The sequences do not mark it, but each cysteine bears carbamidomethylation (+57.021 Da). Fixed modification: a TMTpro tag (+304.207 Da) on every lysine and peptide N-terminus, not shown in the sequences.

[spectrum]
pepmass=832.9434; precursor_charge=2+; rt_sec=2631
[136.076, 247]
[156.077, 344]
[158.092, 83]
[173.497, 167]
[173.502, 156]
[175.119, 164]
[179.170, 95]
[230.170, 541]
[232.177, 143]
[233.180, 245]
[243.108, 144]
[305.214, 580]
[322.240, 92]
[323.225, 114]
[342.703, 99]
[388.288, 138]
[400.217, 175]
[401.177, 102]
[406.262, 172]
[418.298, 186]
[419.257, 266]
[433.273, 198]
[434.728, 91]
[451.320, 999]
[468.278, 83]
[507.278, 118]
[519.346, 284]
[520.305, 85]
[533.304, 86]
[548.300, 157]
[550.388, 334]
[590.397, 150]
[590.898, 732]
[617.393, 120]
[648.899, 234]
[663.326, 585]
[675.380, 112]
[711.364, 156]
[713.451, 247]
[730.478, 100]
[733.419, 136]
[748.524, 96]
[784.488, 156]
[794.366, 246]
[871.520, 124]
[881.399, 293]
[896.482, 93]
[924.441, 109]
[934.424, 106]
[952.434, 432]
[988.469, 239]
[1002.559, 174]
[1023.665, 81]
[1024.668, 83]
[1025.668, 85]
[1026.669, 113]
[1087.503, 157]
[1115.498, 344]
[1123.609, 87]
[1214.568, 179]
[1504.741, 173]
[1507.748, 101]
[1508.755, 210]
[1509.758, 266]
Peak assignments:
m/z 451.320: y1
m/z 550.388: y2
m/z 713.451: y3
m/z 784.488: y4
m/z 871.520: y5
m/z 1002.559: y6
m/z 419.257: b1
m/z 548.300: b2
m/z 663.326: b3
m/z 794.366: b4
m/z 881.399: b5
m/z 952.434: b6
m/z 1115.498: b7
m/z 1214.568: b8
m/z 934.424: b6-H2O
m/z 520.305: a2
m/z 924.441: a6
m/z 1087.503: a7
m/z 136.076: Imm-Y
m/z 305.214: whole tag
Top candidate: NEDMSAYVK [0.99]
Formula: C60[13C]14H119N13[15N]4O23S | Monoisotopic mass: 1663.8737 Da | Error: -0.8 ppm | Intensity explained: 44% | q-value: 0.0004 | Order taken from the database: none

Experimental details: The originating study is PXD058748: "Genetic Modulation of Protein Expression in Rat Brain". The analysed material came from Rattus norvegicus. Sample details: material: whole brain. Cleavage enzyme: trypsin. Setup: Orbitrap Fusion, HCD.